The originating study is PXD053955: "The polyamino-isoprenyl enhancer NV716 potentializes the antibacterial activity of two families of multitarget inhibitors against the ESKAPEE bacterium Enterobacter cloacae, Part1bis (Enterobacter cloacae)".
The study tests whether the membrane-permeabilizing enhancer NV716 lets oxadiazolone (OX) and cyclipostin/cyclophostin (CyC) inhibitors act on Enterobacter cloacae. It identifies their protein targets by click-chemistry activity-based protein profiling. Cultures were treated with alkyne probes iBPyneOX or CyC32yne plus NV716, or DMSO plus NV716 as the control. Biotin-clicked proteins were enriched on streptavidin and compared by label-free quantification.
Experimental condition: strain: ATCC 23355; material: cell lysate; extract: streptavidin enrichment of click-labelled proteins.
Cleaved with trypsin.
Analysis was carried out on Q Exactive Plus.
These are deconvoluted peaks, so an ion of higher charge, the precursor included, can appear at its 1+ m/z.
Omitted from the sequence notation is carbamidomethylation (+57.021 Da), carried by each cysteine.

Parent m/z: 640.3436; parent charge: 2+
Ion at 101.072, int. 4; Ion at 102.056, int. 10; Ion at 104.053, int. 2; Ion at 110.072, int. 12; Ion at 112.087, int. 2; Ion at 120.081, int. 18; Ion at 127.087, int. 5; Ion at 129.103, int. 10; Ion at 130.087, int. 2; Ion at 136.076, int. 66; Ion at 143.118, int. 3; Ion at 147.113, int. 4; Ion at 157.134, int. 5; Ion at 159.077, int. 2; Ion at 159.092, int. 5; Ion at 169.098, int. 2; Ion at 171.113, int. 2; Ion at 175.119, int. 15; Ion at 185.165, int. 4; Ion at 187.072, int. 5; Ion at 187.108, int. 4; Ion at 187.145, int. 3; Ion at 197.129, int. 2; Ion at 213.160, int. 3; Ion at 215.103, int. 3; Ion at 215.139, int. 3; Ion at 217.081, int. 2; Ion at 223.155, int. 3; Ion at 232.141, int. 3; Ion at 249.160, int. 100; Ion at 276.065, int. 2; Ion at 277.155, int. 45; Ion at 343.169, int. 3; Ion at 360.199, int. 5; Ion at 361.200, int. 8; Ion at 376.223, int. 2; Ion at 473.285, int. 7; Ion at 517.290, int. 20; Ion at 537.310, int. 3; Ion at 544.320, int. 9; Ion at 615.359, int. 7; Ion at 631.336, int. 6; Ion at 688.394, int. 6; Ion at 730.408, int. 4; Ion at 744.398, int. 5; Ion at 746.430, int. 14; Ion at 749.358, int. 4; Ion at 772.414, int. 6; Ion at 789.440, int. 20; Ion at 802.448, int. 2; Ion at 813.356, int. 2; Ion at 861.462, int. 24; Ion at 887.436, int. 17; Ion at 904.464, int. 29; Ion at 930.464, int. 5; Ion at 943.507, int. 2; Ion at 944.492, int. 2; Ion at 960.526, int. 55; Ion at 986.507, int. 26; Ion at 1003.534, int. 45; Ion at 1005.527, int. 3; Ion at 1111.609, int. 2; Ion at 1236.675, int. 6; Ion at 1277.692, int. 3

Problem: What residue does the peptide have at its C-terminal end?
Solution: The residue is arginine (R).

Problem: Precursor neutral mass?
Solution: 1278.673 Da, i.e. (m/z − 1.00728) × 2.

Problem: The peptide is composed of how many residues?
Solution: It contains 10 residues.

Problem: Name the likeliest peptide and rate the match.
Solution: {"YIVDTK[Carbamyl]GVWR": "probable"}

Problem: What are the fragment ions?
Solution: 112.087 = Imm-R-NH3, 136.076 = Imm-Y, 159.092 = Imm-W, 175.119 = y1, 185.165 = int(IV-CO), 187.108 = int(VD-CO), 213.160 = int(IV), 215.103 = int(VD), 217.081 = int(DT), 249.160 = a2, 277.155 = b2, 361.200 = y2, 376.223 = b3, 517.290 = y4, 631.336 = parent-H2O²⁺, 688.394 = y5, 772.414 = y6-NH3, 789.440 = y6, 887.436 = y7-NH3, 904.464 = y7, 986.507 = y8-NH3, 1003.534 = y8

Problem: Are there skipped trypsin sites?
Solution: The peptide contains none.

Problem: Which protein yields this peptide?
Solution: UDP-N-acetyl-D-mannosamine dehydrogenase (wecC, A0A2T4XUJ4), residues 411 to 420.